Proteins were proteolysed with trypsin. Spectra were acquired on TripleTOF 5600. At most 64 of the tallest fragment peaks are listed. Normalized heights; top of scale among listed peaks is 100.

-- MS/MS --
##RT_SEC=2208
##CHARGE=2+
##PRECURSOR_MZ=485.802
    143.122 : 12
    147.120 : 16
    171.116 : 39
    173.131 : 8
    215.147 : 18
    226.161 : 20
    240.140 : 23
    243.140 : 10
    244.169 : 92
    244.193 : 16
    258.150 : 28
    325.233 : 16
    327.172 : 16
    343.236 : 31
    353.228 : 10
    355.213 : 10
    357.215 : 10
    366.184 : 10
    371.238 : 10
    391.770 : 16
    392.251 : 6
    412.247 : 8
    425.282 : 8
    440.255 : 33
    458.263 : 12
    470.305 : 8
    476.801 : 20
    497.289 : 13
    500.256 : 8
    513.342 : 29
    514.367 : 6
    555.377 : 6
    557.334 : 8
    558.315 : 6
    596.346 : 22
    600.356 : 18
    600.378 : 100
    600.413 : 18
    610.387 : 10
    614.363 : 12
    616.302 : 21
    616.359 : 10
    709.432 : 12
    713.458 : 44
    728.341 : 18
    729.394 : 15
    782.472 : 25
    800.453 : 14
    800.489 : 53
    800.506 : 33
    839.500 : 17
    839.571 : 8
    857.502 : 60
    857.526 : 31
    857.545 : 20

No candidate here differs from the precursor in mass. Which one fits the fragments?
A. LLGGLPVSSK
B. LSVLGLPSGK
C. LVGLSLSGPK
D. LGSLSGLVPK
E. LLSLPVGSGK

D, LGSLSGLVPK. A count of matched b and y ions gives 1 for A, 3 for B, 3 for C, 11 for D and 1 for E.

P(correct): 0.99
Fragment annotation: {"143.122": "a2", "147.120": "y1", "171.116": "b2", "226.161": "y2-H2O", "240.140": "b3-H2O", "244.169": "y2", "258.150": "b3", "343.236": "y3", "353.228": "b4-H2O", "357.215": "SGLV internal", "371.238": "b4", "392.251": "y8-NH3^2", "440.255": "b5-H2O", "458.263": "b5", "476.801": "p-H2O^2", "497.289": "b6-H2O", "513.342": "y5", "600.378": "y6", "709.432": "b8-H2O", "713.458": "y7", "782.472": "y8-H2O", "800.489": "y8", "839.500": "y9-H2O", "857.502": "y9"}